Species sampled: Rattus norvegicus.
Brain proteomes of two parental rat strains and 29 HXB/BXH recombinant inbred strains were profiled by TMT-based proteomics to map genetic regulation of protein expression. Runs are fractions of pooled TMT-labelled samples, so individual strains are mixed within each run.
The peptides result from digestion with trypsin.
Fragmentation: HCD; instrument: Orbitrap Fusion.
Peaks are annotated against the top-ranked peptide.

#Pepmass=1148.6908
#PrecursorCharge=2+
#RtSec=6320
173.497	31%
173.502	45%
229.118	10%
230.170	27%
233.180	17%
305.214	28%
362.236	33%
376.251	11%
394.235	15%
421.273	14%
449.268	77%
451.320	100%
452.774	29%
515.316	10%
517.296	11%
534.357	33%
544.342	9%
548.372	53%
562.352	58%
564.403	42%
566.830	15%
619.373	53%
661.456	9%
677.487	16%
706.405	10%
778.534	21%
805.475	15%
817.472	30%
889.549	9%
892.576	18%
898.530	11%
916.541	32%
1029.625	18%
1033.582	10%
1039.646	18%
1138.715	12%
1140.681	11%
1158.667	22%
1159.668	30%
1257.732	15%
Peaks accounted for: y1 +K(+304.21) 451.320 | y2 +L 564.403 | y3 +L 677.487 | y4 +T 778.534 | y5 +N 892.576 | y6 +F 1039.646 | y7 +V 1138.715 | b1 +(+304.21)-G 362.236 | b2 +S 449.268 | b3 +I 562.352 | b4 +G 619.373 | b6 +PT 817.472 | b7 +V 916.541 | b8 +L 1029.625 | b9 +E 1158.667 | b10 +V 1257.732 | b3-H2O 544.342 | b7-H2O 898.530 | a2 421.273 | a3 534.357 | int(EV) 229.118 | tag ion 305.214 | b9 isotope 1159.668
ID: (+304.21)-GSIGPTVLEVFNTLLK(+304.21)
Estimated confidence: 0.99
Elemental formula: C94[13C]14H180N20[15N]4O29
Error: -1.2 ppm
Precursor neutral mass: 2295.367 Da
Order taken from the database: P5-T6